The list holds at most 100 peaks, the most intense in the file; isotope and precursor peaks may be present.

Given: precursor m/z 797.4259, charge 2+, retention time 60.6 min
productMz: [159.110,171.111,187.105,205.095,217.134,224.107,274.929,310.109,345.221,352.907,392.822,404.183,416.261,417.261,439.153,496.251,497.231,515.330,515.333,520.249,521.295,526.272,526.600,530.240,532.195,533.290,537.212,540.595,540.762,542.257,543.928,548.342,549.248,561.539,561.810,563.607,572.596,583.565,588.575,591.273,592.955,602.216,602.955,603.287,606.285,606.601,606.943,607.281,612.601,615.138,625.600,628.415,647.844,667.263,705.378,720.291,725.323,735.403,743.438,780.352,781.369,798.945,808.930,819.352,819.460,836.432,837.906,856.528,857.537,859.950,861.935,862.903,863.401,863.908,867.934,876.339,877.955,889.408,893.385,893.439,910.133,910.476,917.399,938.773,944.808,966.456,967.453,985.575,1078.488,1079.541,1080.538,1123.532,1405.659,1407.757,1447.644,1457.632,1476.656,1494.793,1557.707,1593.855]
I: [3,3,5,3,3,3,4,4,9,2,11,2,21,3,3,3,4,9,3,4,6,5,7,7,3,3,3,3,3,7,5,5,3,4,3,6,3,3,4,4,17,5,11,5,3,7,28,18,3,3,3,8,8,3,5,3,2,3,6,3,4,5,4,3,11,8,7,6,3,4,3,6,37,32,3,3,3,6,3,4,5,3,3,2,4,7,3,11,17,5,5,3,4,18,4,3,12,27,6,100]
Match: VSLGDHEIDLVAGIR
Certainty: strong
Modified residues: none
Chemical formula: C69H116N20O23
Error: -9.4 ppm
Cleavages seen: 11 of 14
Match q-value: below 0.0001
From protein: Methionine--tRNA ligase (metG, A0A1N5SGL3)
Protein positions: 569-583
Species: Cuniculiplasma divulgatum
Neutral mass: 1592.837 Da
Residues whose order the peaks leave open: G4-D5, G13-R15
Fragment matches: 1593.855 -> parent | 1494.793 -> y_14 | 416.261 -> y_4 | 1407.757 -> y_13 | 985.575 -> y_9 | 515.330 -> y_5 | 345.221 -> y_3 | 647.844 -> y_12(2+) | 628.415 -> y_6 | 966.456 -> b_9 | 743.438 -> y_7 | 856.528 -> y_8 | 187.105 -> b_2 | 1080.538 -> b_10 M+1 | 1079.541 -> b_10 | 159.110 -> a_2 | 857.537 -> y_8 M+1 | 967.453 -> b_9 M+1 | 417.261 -> y_4 M+1 | 561.810 -> y_10(2+)

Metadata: Origin (species): Cuniculiplasma divulgatum. Cells bead-beaten in ammonium bicarbonate with protease inhibitors; RapiGest denaturation, DTT/iodoacetamide, overnight trypsin digestion; glycophosphorylase B standard spiked; nanoACQUITY UPLC with SYNAPT G2-Si label-free quantification. Sample details: strain: S5 (JCM 30642T); material: cells; medium: modified DSMZ medium 88. Digest: trypsin.